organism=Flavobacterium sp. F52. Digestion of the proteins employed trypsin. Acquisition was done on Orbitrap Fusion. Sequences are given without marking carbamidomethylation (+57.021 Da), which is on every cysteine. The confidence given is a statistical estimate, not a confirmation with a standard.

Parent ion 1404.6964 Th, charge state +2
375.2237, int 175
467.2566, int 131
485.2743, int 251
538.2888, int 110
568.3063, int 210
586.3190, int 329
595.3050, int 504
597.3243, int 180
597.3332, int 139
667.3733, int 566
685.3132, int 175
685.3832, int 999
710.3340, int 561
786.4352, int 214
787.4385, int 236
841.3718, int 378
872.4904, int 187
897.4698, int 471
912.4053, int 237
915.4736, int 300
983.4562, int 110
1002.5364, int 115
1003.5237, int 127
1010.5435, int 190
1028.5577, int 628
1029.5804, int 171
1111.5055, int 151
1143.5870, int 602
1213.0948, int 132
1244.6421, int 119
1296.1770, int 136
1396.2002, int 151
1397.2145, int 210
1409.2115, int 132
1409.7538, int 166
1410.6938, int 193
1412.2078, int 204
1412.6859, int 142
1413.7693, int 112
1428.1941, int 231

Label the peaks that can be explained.
y3 at 375.2237, y4 at 538.2888, y5 at 595.3050, y6 at 710.3340, y7 at 841.3718, y8 at 912.4053, y9 at 983.4562, y10 at 1111.5055, b6 at 485.2743, b7 at 586.3190, b8 at 685.3832, b9 at 786.4352, b10 at 915.4736, b11 at 1028.5577, b12 at 1143.5870, b6-H2O at 467.2566, b7-H2O at 568.3063, b8-H2O at 667.3733, b10-H2O at 897.4698, b11-H2O at 1010.5435, precursor-NH3^2 at 1396.2002

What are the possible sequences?
GAGSIVTVTEIDPICALQAAMDGYEVK (very high, 99%)